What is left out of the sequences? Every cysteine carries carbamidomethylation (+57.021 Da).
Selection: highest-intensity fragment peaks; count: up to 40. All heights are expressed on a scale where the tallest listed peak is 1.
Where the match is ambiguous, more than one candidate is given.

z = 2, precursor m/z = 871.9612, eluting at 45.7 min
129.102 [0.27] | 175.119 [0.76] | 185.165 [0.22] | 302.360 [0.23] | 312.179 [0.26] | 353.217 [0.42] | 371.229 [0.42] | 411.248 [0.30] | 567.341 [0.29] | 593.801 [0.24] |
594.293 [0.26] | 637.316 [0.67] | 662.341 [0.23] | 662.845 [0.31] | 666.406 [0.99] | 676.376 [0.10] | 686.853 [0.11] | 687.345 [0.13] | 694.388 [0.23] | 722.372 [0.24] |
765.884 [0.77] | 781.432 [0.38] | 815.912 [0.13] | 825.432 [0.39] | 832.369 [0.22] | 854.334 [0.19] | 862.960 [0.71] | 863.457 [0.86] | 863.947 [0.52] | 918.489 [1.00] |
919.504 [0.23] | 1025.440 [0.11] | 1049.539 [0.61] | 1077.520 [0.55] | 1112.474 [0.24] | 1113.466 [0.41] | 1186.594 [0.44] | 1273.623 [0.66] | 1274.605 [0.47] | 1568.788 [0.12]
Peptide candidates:
  LVSAVSHMHDVGVVHR, probability 99%
Mods: none
Theoretical neutral mass: 1741.9046 Da
Mass error: +1.9 ppm
Matched intensity: 75%
Cleavages seen: 13 of 15
Taxon: Homo sapiens
Observed mass: 1741.908 Da
Residues the ladder does not order: L1-V2, G12-V13
Marked peaks:
129.102 [0.27] [?] | 175.119 [0.76] [y1] | 185.165 [0.22] [a2] | 302.360 [0.23] [?] | 312.179 [0.26] [y2] | 353.217 [0.42] [b4-H2O] | 371.229 [0.42] [b4] | 411.248 [0.30] [y3] | 567.341 [0.29] [y5] | 593.801 [0.24] [y10²⁺] |
594.293 [0.26] [?] | 637.316 [0.67] [y11²⁺] | 662.341 [0.23] [?] | 662.845 [0.31] [?] | 666.406 [0.99] [y6] | 676.376 [0.10] [b7-H2O] | 686.853 [0.11] [y12²⁺] | 687.345 [0.13] [?] | 694.388 [0.23] [b7] | 722.372 [0.24] [y13²⁺] |
765.884 [0.77] [y14²⁺] | 781.432 [0.38] [y7] | 815.912 [0.13] [?] | 825.432 [0.39] [b8] | 832.369 [0.22] [?] | 854.334 [0.19] [?] | 862.960 [0.71] [prec-H2O²⁺] | 863.457 [0.86] [prec-NH3²⁺] | 863.947 [0.52] [?] | 918.489 [1.00] [y8] |
919.504 [0.23] [?] | 1025.440 [0.11] [?] | 1049.539 [0.61] [y9] | 1077.520 [0.55] [b10] | 1112.474 [0.24] [?] | 1113.466 [0.41] [?] | 1186.594 [0.44] [y10] | 1273.623 [0.66] [y11] | 1274.605 [0.47] [?] | 1568.788 [0.12] [b15]

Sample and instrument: Organism of origin: Homo sapiens. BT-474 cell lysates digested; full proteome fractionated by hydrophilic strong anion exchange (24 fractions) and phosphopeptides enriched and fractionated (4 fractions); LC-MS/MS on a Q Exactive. The protease here was trypsin. Fragmentation: HCD.